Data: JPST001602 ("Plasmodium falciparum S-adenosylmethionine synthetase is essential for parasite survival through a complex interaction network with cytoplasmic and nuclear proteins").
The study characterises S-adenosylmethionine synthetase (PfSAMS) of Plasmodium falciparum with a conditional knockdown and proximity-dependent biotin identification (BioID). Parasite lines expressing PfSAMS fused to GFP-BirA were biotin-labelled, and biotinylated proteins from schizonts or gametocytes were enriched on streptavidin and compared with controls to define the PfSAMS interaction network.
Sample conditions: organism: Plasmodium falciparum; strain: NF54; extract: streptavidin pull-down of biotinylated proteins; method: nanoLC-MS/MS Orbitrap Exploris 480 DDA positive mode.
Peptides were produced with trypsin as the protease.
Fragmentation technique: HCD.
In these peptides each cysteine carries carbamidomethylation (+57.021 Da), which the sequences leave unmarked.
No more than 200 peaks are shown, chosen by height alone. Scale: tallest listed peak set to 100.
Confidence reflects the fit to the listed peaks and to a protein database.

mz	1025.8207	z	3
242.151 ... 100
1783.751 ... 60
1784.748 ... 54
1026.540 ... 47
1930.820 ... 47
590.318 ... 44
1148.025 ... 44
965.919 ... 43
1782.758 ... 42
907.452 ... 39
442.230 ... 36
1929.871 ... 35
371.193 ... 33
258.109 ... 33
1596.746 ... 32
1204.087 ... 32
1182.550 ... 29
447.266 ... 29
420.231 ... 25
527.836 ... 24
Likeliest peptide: LQEALDLYTVFGETDACELWMGEKEK (probable)
Modified residues: only the fixed ones; Elemental formula: C136H207N31O46S2; Monoisotopic mass: 3074.4253 Da; Explained intensity: 57%; Backbone bonds with an ion: 7 of 25; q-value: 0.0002; Observed mass: 3074.440 Da; Residues the ladder does not order: L1-Q2, L5-V10, G12-L19, W20-M21, G22-K26
What each peak is:
ion	m/z
b2	242.151
int(QE)	258.109
b3	371.193
b4	442.230
y5	590.318
y7	907.452
y15	1782.758
y15 isotope	1783.751
y15 2nd isotope	1784.748
y16	1929.871